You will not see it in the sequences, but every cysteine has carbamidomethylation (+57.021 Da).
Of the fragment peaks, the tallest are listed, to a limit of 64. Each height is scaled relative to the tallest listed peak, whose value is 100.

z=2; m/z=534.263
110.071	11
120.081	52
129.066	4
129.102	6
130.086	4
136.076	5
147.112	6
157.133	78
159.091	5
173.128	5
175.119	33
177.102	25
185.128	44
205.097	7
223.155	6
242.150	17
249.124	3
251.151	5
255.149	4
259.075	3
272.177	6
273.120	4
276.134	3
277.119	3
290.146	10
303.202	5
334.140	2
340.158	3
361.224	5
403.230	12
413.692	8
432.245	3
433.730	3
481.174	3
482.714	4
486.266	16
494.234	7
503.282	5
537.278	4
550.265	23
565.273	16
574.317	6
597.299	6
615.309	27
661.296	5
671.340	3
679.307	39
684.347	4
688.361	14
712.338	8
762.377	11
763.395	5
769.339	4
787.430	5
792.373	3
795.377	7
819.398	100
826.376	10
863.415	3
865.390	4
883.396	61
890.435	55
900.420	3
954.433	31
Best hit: LAGFEM(ox)IDR
How sure: 99%
Calculated mass: 1066.5117 Da
Matched intensity: 79%
Cleavages seen: 8 of 8
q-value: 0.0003
Precursor neutral mass: 1066.511 Da
Ion assignments: y1 = 175.119, y2 = 290.146, y3 = 403.230, y4 = 550.265, y5 = 679.307, y5 2+ = 340.158, y6 = 826.376, y6 2+ = 413.692, y7 = 883.396, y8 = 954.433, b2 = 185.128, b3 = 242.150, y2-NH3 = 273.120, y4-CH4SO = 486.266, y5-CH4SO = 615.309, y5-H2O = 661.296, y6-CH4SO = 762.377, y7-CH4SO = 819.398, y7-H2O = 865.390, y8-CH4SO = 890.435, a2 = 157.133, internal-AG = 129.066, internal-GF-CO = 177.102, internal-GF = 205.097, internal-FE-CO = 249.124, internal-AGF = 276.134, internal-FE = 277.119, internal-GFE = 334.140, internal-GFEM(ox) = 481.174, F immonium = 120.081
Likely also present: HIGADAFTVNAAEGVK (3+), giving y1 = 147.112, b2 = 251.151, y3 = 303.202, y4 = 432.245, b5 = 494.234, y5 = 503.282, b6 = 565.273, y6 = 574.317, y7 = 688.361, b7 = 712.338, y8 = 787.430

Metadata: Protein digestion was performed with trypsin. Acquisition: HCD on Orbitrap Exploris 480.